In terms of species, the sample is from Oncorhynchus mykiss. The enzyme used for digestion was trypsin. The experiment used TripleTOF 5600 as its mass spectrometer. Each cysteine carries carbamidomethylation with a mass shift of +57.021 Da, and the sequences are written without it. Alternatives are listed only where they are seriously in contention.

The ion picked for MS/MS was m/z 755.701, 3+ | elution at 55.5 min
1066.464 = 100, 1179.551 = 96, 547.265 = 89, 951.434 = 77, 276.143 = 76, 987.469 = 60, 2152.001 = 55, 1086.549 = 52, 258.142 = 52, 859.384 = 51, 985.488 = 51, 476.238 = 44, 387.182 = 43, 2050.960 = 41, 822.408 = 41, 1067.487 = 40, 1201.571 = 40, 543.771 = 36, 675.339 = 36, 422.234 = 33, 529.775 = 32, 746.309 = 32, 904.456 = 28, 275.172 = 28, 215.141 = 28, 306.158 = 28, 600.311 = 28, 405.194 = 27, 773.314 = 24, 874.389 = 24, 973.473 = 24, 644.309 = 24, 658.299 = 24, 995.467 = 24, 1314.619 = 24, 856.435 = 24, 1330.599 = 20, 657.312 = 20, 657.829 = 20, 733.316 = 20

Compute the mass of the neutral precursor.
2264.081 Da, where the mass equals 3 times (m/z − 1.00728).

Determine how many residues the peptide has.
Residue count: 19.

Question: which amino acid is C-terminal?
Residue: lysine (K).

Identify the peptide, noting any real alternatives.
* ITEDERDKVLDEFQAAEEK	secure, 99%

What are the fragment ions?
* 405.194 = y3
* 476.238 = y4
* 547.265 = y5
* 675.339 = y6
* 822.408 = y7
* 951.434 = y8
* 1066.464 = y9
* 1179.551 = y10
* 2050.960 = y17
* 2152.001 = y18
* 215.141 = b2
* 859.384 = b7
* 987.469 = b8
* 1086.549 = b9
* 543.771 = b9++
* 600.311 = b10++
* 657.829 = b11++
* 995.467 = b17++
* 258.142 = y2-H2O
* 387.182 = y3-H2O
* 657.312 = y6-H2O
* 658.299 = y6-NH3
* 1067.487 = y18-H2O++